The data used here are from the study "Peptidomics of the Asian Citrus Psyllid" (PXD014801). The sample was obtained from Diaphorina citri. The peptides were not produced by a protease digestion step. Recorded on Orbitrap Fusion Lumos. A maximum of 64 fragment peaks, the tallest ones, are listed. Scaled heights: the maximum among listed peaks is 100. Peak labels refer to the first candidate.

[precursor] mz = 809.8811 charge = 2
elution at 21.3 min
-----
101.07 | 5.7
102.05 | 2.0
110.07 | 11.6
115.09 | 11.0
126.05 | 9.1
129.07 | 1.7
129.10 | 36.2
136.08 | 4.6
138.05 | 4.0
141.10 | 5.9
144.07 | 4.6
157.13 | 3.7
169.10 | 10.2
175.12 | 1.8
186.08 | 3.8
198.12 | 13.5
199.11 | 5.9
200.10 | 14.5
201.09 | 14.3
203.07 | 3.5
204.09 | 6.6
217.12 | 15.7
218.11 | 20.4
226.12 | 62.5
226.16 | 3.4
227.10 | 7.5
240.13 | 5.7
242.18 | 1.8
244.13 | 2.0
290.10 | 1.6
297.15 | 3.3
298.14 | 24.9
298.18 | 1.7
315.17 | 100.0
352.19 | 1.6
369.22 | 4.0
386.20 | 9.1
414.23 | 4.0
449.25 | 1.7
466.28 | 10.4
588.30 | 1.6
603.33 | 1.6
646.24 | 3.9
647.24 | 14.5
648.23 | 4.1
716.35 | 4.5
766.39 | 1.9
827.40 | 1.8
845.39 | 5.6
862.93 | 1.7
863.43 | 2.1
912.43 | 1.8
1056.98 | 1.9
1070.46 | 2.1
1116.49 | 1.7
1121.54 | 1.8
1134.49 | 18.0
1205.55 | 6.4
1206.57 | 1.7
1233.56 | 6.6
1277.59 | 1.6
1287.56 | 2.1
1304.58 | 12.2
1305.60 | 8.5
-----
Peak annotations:
Q immonium	101.07
E immonium	102.05
int AP-CO	141.10
int AP	169.10
int PQ-CO	198.12
y2-H2O	200.10
y2-NH3	201.09
int DS	203.07
y2	218.11
int PQ	226.12
b2	242.18
int DSS	290.10
y3-H2O	297.15
y3-NH3	298.14
y3	315.17
y4	386.20
b4	414.23
b6	588.30
b7	716.35
b8	845.39
b11-H2O	1116.49
b11	1134.49
a12	1205.55
b12	1233.56
b13-NH3	1287.56
b13	1304.58
Best hit: KLGDSSQESSDVAPQA
Match probability: 99%
Mods: none | Molecular formula: C65H107N19O29 | Monoisotopic mass: 1617.7482 Da | Precursor error: -0.3 ppm | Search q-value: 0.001 | Source protein: Uncharacterized protein LOC103523210 (LOC103523210, A0A1S3DR14) | Location: 68-83 | Neutral mass: 1617.748 Da